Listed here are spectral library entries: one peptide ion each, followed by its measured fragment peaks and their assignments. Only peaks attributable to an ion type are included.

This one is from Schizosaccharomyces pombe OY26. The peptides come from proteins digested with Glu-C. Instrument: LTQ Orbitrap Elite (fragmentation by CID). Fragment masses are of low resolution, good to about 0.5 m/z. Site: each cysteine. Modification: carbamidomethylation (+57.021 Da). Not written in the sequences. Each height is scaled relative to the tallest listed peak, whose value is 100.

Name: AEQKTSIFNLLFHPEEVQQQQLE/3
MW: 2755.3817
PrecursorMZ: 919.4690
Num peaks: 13
765.36 4 b13++
773.36 2 y6
774.26 1 y6 isotope
812.81 2 y13++
832.88 35 b21+++
864.84 15 b22-H2O+++ or b22-NH3+++
870.70 100 b22+++
943.21 15 b16++
992.79 46 b17++
1056.92 60 y17++ or b18++
1120.56 21 b19++
1184.60 12 b20++
1248.95 36 b21++
Confidence: very strong, 99%

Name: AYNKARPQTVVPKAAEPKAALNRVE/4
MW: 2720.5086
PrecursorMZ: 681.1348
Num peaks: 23
207.22 9 a2
499.69 59 y9++
517.43 13 y4
548.28 7 b5
614.82 11 b11++
630.45 17 y5
631.37 5 y5 isotope
701.45 32 y6
702.40 10 y6 isotope
704.40 6 b6
725.47 10 y20+++
747.72 67 y14++
749.50 100 y21+++
772.47 54 y7
773.50 23 y7 isotope
791.87 43 y22+++
796.88 12 y15++
997.65 42 y9
998.68 20 y9 isotope
1129.63 6 b10
1197.77 5 y11
1228.74 15 b11
1229.74 11 b11 isotope
Confidence: very strong, 99%

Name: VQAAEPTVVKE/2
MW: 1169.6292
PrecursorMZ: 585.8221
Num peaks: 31
211.03 9 b2-NH3
228.03 30 b2
276.09 23 y2
299.14 16 b3
353.16 2 b4-NH3
370.21 4 b4
375.20 9 y3
376.35 2 y3 isotope
481.18 3 b5-H2O
499.24 9 b5
500.23 2 b5 isotope
527.41 25 y10-H2O++
536.25 9 y10++
672.37 47 y6
673.39 12 y6 isotope
697.37 3 b7
778.34 3 b8-H2O
783.43 3 y7-H2O
796.32 9 b8
797.42 3 b8 isotope
801.39 18 y7
802.41 4 y7 isotope
872.47 28 y8
873.44 9 y8 isotope
877.46 4 b9-H2O
895.47 25 b9
896.50 11 b9 isotope
925.47 2 y9-H2O
943.47 100 y9
944.47 35 y9 isotope
1054.54 4 y10-NH3
Confidence: very strong, 99%

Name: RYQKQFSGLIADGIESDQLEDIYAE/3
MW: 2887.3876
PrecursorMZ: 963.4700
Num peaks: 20
382.36 5 y3
448.32 4 b3
611.49 14 b10++
789.58 14 b14++
851.74 2 b6
854.30 21 b15++
897.75 3 b16++
980.60 4 y8
1019.04 10 b18++
1075.86 14 b19++
1095.51 2 y9
1108.61 2 b9
1140.42 27 b20++
1221.89 5 b10
1245.51 11 b22-H2O++
1254.51 100 b22++
1335.80 25 b23++
1371.56 15 b24++
1667.91 5 y15
1668.87 3 y15 isotope
Confidence: very strong, 99%

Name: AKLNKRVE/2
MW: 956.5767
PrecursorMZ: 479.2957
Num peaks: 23
183.04 4 b2-NH3
200.06 19 b2
247.08 3 y2
295.17 16 b3-H2O
313.11 12 b3
356.34 8 b6++
379.79 24 y6++
386.16 3 y3-NH3
403.18 17 y3
405.91 18 b7++
410.19 4 b4-NH3
427.24 7 b4
443.95 47 y7++
531.30 27 y4
532.23 5 y4 isotope
628.28 8 y5-NH3
645.32 75 y5
646.31 25 y5 isotope
711.51 2 b6
741.42 8 y6-NH3
742.33 3 y6-NH3 isotope
758.39 100 y6
759.38 37 y6 isotope
Confidence: very strong, 99%

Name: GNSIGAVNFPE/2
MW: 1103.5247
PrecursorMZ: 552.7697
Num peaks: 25
227.13 3 y2-H2O
241.03 4 b3-H2O
245.03 55 y2
259.18 4 b3
354.22 7 b4-H2O
355.34 2 b4-H2O isotope
372.17 5 b4
392.17 27 y3
411.14 3 b5-H2O
482.24 24 b6-H2O
483.20 33 b6-NH3
489.19 13 y4-NH3
500.23 36 b6
506.19 35 y4
507.27 5 y4 isotope
581.27 7 b7-H2O
582.26 38 b7-NH3
599.30 18 b7
605.30 100 y5
676.26 8 y6
713.39 14 b8
733.34 29 y7
846.44 8 y8
860.43 15 b9
957.40 2 b10
Confidence: very strong, 99%